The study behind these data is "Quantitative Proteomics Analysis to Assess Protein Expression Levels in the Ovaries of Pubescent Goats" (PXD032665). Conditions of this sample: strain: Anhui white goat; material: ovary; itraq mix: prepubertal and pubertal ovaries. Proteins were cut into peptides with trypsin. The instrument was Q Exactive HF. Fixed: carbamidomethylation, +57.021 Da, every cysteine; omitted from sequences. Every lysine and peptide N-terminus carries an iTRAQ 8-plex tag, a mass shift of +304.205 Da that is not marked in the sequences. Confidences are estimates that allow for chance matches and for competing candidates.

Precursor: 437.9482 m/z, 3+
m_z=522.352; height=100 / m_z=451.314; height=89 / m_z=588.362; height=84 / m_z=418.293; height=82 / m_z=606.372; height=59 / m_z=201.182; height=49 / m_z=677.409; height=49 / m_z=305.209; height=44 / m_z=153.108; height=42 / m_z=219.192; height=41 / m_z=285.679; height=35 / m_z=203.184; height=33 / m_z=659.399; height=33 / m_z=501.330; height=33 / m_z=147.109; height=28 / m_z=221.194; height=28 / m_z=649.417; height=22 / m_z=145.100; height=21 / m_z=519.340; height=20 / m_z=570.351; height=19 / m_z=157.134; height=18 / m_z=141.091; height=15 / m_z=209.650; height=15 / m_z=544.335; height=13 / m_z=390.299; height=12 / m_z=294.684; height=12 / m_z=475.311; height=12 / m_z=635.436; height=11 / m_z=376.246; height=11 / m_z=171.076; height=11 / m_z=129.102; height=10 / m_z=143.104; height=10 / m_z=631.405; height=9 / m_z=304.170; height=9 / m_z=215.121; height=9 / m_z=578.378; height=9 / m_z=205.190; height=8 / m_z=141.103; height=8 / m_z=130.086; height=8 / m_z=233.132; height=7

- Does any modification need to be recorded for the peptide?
  No, none to report.

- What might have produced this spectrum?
  LTSAIAK
Match confidence: good

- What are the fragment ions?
  522.352 -> y2 | 451.314 -> y1 | 588.362 -> b3-18 | 418.293 -> b1 | 606.372 -> b3 | 677.409 -> b4 | 305.209 -> intact tag | 659.399 -> b4-18 | 501.330 -> b2-18 | 649.417 -> a4 | 519.340 -> b2 | 390.299 -> a1 | 635.436 -> y3 | 578.378 -> a3

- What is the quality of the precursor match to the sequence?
  The mass error is -11.8 ppm, as the calculated m/z is 437.9534.

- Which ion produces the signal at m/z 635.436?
  The ion y3 accounts for m/z 635.436: the last 3 residues (IAK), charge 1+.

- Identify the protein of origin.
  TATA-binding protein interacting (TIP20) domain-containing protein (A0A8C2NHA8), residues 138 to 144; number of other genes with the same peptide: 5.

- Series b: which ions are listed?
  b1, b2, b3 and b4.